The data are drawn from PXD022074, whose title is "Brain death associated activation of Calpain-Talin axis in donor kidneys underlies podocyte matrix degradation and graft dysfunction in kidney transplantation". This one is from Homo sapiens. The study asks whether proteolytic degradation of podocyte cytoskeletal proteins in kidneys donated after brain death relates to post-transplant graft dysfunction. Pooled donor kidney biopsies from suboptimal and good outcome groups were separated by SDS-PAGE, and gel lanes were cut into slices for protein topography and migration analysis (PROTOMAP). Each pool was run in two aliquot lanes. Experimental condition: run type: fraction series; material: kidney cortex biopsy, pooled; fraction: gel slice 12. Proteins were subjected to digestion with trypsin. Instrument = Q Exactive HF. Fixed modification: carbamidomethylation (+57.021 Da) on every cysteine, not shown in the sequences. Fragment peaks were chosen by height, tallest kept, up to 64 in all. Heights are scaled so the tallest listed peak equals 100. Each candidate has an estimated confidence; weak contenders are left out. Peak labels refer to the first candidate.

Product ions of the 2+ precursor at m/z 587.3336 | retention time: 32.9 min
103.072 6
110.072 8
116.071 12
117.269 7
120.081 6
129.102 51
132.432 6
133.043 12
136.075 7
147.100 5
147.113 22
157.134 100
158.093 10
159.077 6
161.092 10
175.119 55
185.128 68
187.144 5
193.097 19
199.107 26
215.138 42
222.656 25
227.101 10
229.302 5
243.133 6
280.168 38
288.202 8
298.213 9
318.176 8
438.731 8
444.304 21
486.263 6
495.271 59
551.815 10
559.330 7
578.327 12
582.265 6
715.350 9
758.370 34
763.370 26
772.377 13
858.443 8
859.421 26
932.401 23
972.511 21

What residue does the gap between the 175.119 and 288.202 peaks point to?
The spacing comes out at 113.083. That corresponds to leucine or isoleucine (L/I), residue mass 113.084.

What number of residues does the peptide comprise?
The peptide is 10 residues long.

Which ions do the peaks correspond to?
y1 at 175.119, y2 at 288.202, y3 at 444.304, y4 at 559.330, y7(2+) at 438.731, y8(2+) at 495.271, y9(2+) at 551.815, b2 at 185.128, b3 at 298.213, y1-NH3 at 158.093, y7-H2O at 858.443, y7-NH3 at 859.421, y8-NH3 at 972.511, y8-H2O(2+) at 486.263, a2 at 157.134, p-H2O(2+) at 578.327, LT-CO internal at 187.144, LT internal at 215.138

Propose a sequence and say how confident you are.
AILTTDDRIR (99%)
Probable co-eluting peptide: LECGGGPWGNK [z=2] - y1 at 147.113, b2 at 243.133, y3 at 318.176, y7 at 715.350, y8 at 772.377, y9 at 932.401